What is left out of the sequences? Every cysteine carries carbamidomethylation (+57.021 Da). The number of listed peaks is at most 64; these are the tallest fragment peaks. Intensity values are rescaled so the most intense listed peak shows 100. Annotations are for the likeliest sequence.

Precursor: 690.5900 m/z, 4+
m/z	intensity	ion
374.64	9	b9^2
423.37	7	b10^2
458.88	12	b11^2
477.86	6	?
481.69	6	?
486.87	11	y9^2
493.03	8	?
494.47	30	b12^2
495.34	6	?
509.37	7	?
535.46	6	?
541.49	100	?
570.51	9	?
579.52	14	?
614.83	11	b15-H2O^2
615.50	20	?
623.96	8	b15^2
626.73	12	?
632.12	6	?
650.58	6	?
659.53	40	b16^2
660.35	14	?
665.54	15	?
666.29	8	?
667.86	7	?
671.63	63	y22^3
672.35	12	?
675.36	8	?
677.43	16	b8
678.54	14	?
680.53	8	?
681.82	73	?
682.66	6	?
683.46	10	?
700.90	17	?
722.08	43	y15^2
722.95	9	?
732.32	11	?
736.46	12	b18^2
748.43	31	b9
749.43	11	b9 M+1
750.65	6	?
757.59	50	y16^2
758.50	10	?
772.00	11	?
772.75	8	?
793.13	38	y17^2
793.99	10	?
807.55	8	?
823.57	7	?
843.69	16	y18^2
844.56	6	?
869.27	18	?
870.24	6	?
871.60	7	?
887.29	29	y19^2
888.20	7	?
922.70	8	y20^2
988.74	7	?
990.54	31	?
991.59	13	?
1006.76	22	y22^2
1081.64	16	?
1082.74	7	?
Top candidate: HAAASAPAAPAASTAAPGTASGPPHNHGSAR [fairly high]
Modified residues: none
Monoisotopic mass: 2758.3284 Da
Intensity explained: 44%
Bonds covered: 11 of 30
Organism: Chlamydomonas reinhardtii
Measured neutral mass: 2758.331 Da

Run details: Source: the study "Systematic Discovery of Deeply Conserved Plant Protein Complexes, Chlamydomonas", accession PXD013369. The sample is from Chlamydomonas reinhardtii. The sample: run type: fraction series; strain: UTEX 2337 (cell wall-less); material: whole cells; extract: nuclear extract (CelLytic PN kit); method: size exclusion fractionation (BioSep-SEC-s4000), Orbitrap Fusion; fraction: 27. Proteins were digested with trypsin. Fragment masses are of low resolution, good to about 0.5 m/z.